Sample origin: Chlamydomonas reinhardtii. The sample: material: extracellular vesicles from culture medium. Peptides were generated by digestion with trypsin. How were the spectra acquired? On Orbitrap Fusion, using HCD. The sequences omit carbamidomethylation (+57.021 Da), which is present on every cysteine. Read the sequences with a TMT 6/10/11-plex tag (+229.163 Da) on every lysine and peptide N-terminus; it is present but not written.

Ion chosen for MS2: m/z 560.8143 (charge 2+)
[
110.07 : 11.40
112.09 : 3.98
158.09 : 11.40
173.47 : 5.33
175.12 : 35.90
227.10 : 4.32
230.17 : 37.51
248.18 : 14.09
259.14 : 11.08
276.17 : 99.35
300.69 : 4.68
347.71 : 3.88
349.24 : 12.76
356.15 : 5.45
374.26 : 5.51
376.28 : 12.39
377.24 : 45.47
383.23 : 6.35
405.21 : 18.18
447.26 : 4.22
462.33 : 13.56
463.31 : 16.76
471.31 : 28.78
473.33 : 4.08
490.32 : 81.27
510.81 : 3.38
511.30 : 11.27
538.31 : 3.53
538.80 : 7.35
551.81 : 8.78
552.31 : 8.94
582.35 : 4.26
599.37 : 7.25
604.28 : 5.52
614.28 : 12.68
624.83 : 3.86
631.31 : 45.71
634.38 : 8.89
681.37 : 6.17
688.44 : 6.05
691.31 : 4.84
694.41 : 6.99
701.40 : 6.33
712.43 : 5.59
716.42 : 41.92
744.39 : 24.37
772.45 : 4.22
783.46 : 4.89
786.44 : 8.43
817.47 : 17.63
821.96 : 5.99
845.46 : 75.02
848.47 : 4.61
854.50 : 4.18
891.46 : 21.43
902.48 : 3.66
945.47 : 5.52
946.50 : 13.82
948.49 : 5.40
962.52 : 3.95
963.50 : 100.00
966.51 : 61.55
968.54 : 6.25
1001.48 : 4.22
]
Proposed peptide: FIPEETR
Confidence: 0.98
Elemental formula: C48[13C]4H82N11[15N]O15; Calculated monoisotopic mass: 1119.6127 Da; Measured neutral mass: 1119.614 Da; Order taken from the database: P3-E4
Explained peaks: 112.09 [immonium R-NH3], 158.09 [y1-NH3], 175.12 [y1], 227.10 [internal PE], 230.17 [cleaved tag], 259.14 [y2-NH3], 276.17 [y2], 349.24 [a1], 356.15 [internal PEE], 377.24 [b1], 405.21 [y3], 462.33 [a2], 490.32 [b2], 551.81 [precursor-H2O 2+], 552.31 [precursor-H2O 2+ iso1], 614.28 [y5-NH3], 631.31 [y5], 716.42 [b4], 744.39 [y6], 817.47 [a5], 845.46 [b5]